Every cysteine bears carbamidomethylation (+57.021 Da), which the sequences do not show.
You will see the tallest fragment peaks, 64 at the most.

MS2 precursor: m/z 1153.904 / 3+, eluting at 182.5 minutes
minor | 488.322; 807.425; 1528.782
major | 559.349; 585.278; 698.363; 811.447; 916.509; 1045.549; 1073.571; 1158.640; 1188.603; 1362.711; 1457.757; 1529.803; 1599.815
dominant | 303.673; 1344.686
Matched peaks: 1045.55: y9; 1158.64: y10; 1599.82: b28++; 1362.71: y12; 559.35: y5; 916.51: y8; 807.43: b7; 488.32: y4
Shortlist:
  LNHVETLILDEADEMLNM(ox)GFLEDIEAIISR	tentative, 45%
  LNHVETLILDEADEM(ox)LNMGFLEDIEAIISR	tentative, 45%
From protein: DEAD-box ATP-dependent RNA helicase CshA (cshA, A0AAX1K0W5); Protein positions: 141-170; Species: Streptococcus mutans; Observed mass: 3458.690 Da

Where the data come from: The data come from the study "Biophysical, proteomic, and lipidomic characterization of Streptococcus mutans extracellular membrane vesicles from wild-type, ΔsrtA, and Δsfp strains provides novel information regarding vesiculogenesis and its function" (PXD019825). The sample was sourced from Streptococcus mutans serotype C. Recorded for this sample: material: cytoplasmic membrane; medium: Terleckyj defined medium; genotype: wild type. Proteins were cut into peptides with trypsin. Instrument used: Q Exactive HF.